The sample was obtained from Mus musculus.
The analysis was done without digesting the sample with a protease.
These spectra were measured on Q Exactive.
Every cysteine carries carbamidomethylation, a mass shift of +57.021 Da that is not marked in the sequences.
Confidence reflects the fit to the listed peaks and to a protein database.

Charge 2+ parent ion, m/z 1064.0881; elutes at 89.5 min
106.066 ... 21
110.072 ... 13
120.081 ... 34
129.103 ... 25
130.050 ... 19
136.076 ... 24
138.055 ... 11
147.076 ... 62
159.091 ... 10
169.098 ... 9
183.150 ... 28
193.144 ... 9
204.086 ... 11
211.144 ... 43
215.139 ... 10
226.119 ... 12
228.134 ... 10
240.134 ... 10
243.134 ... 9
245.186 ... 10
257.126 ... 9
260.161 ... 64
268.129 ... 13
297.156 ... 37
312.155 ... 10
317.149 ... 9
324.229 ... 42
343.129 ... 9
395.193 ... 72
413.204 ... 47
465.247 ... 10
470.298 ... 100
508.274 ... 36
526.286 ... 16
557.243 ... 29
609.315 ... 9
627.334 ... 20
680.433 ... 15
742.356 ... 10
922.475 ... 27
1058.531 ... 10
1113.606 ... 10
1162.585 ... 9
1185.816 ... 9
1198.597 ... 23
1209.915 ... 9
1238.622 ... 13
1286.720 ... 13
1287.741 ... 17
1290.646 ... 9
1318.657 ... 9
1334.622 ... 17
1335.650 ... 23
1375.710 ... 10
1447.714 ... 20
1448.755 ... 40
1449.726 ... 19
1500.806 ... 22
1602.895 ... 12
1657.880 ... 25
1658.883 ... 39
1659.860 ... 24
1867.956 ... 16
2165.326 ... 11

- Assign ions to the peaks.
  110.072 [H immonium]; 130.050 [y1-NH3]; 147.076 [y1]; 243.134 [y2-NH3]; 260.161 [y2]; 312.155 [b3]; 324.229 [int. LPL]; 395.193 [b4-H2O]; 413.204 [b4]; 470.298 [y4]; 508.274 [b5-H2O]; 526.286 [b5]; 627.334 [b6]; 680.433 [y6]; 742.356 [b7]; 1657.880 [b15]; 1658.883 [b15 isotope]

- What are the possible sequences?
  - [-17.0265]-QSLTLTDVENLHLPLPLLQ - 99%

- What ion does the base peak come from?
  m/z 470.298 is due to y4, that is, the last 4 residues (PLLQ), charge 1+.

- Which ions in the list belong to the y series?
  y1, y2, y4 and y6.